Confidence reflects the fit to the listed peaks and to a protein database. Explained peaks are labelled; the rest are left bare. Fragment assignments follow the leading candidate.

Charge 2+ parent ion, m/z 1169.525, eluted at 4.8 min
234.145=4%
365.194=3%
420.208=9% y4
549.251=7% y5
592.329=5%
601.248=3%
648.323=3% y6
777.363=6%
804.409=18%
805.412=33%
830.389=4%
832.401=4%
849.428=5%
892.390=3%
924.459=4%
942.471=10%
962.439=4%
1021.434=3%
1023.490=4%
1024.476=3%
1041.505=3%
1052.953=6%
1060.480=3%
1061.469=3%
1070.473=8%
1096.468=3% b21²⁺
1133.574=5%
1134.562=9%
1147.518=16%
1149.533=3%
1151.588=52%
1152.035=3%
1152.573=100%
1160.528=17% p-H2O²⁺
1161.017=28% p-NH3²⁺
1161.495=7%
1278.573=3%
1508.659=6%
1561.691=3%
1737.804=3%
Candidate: CMKYEGEPPAVCPDGLVEGDTK (confidence 60%)

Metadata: Digestion enzyme: trypsin. Fragmentation: HCD.